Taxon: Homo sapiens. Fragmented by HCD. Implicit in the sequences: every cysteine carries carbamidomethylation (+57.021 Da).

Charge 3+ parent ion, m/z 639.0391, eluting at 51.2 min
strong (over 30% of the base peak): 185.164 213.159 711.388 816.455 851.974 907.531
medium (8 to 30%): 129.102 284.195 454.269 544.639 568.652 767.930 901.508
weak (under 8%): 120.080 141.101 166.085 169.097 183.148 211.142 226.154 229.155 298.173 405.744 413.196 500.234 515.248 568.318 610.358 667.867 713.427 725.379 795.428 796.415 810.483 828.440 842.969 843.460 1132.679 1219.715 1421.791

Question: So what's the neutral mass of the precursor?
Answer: Computed: 1914.095 Da. Method: (m/z − 1.00728) × 3.

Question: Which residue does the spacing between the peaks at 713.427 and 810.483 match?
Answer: The gap is 97.056, which matches proline (P), residue mass 97.053.

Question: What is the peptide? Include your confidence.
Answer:
- IVAPISDSPKPPPQRVTL (very high, 99%)

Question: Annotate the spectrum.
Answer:
y16(2+)	851.974
y15(2+)	816.455
b2	213.159
a2	185.164
y8	907.531
y13(2+)	711.388
y15(3+)	544.639
y17(2+)	901.508
y14(2+)	767.930
y8(2+)	454.269
b3	284.195
y16(3+) isotope	568.652
y10	1132.679
PK internal	226.154
y11(2+)	610.358
y16(3+)	568.318
PI-CO internal	183.148
y7	810.483
y16-NH3(2+)	843.460
AP internal	169.097
y12(2+)	667.867
y6	713.427
PI internal	211.142
y16-H2O(2+)	842.969
AP-CO internal	141.101
PISDS internal	500.234
y11	1219.715
y7(2+)	405.744
PIS internal	298.173